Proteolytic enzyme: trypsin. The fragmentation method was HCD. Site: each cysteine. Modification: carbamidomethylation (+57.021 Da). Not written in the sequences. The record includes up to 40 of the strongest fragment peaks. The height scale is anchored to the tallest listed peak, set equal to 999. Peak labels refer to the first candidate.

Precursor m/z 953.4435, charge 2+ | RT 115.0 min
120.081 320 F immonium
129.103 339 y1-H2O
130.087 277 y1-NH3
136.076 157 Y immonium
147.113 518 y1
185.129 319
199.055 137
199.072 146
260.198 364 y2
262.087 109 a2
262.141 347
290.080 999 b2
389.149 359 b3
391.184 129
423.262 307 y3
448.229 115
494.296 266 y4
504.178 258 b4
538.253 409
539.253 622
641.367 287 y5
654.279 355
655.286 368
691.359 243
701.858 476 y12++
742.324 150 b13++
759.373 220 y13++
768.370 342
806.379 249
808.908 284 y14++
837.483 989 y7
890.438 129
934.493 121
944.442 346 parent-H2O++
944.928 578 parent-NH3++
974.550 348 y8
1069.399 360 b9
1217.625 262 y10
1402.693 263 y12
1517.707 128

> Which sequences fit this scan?
CEVN[Deamidated]GQNEHPVFAYLK
Reliability: almost certain

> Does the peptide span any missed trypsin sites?
The peptide contains none.

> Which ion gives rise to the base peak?
The annotation at m/z 290.080 is b2, which stands for the first 2 residues (CE), charge 1+.